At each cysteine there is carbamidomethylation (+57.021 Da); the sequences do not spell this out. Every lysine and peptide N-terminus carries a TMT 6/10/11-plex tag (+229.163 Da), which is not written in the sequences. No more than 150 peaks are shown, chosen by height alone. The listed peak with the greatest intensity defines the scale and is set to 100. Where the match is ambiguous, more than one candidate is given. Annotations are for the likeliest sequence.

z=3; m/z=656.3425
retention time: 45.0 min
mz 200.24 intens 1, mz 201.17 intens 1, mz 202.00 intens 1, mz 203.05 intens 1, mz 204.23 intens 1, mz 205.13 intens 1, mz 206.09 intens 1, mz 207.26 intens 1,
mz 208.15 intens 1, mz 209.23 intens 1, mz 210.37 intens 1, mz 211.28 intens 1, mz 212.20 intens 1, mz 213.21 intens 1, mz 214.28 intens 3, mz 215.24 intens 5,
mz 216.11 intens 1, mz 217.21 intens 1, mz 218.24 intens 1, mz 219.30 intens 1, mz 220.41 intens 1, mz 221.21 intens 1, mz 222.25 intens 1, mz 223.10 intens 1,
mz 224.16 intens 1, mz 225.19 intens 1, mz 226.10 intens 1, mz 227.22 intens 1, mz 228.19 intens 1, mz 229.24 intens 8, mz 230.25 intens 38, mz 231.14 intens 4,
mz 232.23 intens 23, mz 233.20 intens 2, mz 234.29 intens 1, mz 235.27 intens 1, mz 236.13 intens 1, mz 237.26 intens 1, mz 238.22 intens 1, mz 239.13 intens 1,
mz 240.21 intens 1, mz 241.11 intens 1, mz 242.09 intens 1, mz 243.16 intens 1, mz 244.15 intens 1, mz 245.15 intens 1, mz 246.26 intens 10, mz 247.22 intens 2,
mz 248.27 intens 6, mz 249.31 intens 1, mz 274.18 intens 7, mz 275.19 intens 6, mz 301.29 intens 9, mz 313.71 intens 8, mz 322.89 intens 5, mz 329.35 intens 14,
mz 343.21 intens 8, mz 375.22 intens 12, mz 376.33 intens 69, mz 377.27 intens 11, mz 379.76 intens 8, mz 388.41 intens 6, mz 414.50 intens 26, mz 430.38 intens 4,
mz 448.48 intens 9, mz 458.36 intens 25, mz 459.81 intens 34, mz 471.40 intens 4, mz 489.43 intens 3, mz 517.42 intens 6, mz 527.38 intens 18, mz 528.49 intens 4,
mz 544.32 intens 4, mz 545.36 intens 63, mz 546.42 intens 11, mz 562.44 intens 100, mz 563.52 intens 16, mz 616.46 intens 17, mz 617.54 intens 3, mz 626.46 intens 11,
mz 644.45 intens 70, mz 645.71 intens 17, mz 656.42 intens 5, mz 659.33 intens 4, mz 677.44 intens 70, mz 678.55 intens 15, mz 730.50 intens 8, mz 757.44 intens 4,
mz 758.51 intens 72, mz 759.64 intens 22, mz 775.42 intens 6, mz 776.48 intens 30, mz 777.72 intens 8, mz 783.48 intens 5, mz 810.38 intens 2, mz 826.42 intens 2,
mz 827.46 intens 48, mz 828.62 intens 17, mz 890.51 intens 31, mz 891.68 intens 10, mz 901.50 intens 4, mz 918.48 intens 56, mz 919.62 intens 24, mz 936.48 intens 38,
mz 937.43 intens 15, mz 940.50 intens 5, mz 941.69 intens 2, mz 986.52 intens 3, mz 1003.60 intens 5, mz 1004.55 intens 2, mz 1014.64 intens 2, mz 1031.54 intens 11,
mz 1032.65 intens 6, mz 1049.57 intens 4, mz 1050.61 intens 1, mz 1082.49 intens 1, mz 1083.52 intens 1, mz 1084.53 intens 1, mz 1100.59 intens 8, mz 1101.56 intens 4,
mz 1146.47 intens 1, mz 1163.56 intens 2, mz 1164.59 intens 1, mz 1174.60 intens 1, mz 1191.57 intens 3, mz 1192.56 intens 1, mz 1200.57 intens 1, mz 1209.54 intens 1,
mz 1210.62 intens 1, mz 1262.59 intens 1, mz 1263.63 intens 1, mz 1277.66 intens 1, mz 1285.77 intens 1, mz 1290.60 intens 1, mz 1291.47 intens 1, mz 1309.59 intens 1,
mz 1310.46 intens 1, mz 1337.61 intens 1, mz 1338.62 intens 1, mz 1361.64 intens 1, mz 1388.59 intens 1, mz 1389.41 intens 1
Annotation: 376.33 y1+ +K; 562.44 y2+ +W; 677.44 y3+ +D; 776.48 y4+ +V; 936.48 y5+ +C; 1049.57 y6+ +I; 329.35 b1+ +V; 458.36 b2+ +E; 545.36 b3+ +S; 644.45 b4+ +V; 758.51 b5+ +N; 918.48 b6+ +C; 459.81 b6++; 1031.54 b7+ +I; 1191.57 b8+ +C; 645.71 b9++ +V; 544.32 y2-H2O+; 659.33 y3-H2O+; 527.38 b3-H2O+; 626.46 b4-H2O+; 901.50 b6-NH3+; 301.29 a1+; 430.38 a2+; 517.42 a3+; 616.46 a4+; 730.50 a5+; 377.27 y1+ 13C; 528.49 b3-H2O+ 13C; 546.42 b3+ 13C; 563.52 y2+ 13C; 678.55 y3+ 13C; 759.64 b5+ 13C; 919.62 b6+ 13C; 937.43 y5+ 13C; 1032.65 b7+ 13C; 1050.61 y6+ 13C; 1192.56 b8+ 13C
Top hit: VESVNCICVDWK
Confidence in the match: firm
Not ruled out: -
Molecular formula: C80[13C]8H141N19[15N]2O25S2 | Calculated mass: 1966.0058 Da | Precursor mass error: -0.1 ppm | Cleavages seen: 11 of 11 | Residues whose order the peaks leave open: none

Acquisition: The biological material was derived from Mus musculus. Protease: trypsin. Instrument used: Orbitrap Eclipse. Fragments were measured at unit resolution, so match them within 0.5 m/z.